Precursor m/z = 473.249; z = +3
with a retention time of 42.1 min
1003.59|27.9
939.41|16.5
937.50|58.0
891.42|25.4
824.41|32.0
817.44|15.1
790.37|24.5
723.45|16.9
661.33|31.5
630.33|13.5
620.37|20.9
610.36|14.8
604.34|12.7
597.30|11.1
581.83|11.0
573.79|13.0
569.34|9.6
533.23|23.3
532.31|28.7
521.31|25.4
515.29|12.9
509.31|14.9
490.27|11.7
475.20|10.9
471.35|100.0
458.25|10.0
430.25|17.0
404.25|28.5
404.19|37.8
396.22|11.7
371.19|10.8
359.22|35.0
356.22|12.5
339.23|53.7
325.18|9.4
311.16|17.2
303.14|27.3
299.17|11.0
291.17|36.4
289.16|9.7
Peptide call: GTIAAITEKETHF
Probability: 99%
Modified residues: none
Elemental formula: C63H100N16O21
Calculated monoisotopic mass: 1416.7249 Da
Bonds covered: 8 of 12
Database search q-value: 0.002
Taxon: Camelus dromedarius
Neutral mass: 1416.725 Da
Order not fixed by the main ion series: G1-T2, A4-I6, H12-F13
Marked peaks:
1003.59|27.9 = n/a
939.41|16.5 = n/a
937.50|58.0 = n/a
891.42|25.4 = y7
824.41|32.0 = n/a
817.44|15.1 = n/a
790.37|24.5 = y6
723.45|16.9 = n/a
661.33|31.5 = y5
630.33|13.5 = y11(2+)
620.37|20.9 = n/a
610.36|14.8 = b7-H2O
604.34|12.7 = n/a
597.30|11.1 = n/a
581.83|11.0 = n/a
573.79|13.0 = y10(2+)
569.34|9.6 = n/a
533.23|23.3 = y4
532.31|28.7 = n/a
521.31|25.4 = n/a
515.29|12.9 = n/a
509.31|14.9 = b6-H2O
490.27|11.7 = n/a
475.20|10.9 = n/a
471.35|100.0 = n/a
458.25|10.0 = n/a
430.25|17.0 = n/a
404.25|28.5 = n/a
404.19|37.8 = y3
396.22|11.7 = b5-H2O
371.19|10.8 = n/a
359.22|35.0 = n/a
356.22|12.5 = n/a
339.23|53.7 = n/a
325.18|9.4 = n/a
311.16|17.2 = n/a
303.14|27.3 = y2
299.17|11.0 = n/a
291.17|36.4 = n/a
289.16|9.7 = n/a

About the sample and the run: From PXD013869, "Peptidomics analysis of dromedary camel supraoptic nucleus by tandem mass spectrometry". The origin of the sample is Camelus dromedarius. Sample conditions: run type: fraction series; material: supraoptic nucleus; setting: winter; extract: aqueous 2,5-dihydroxybenzoic acid extract, C18 HPLC fraction. Keep in mind that nobody digested this sample with a protease before measuring it. Mass spectrometer: impact HD.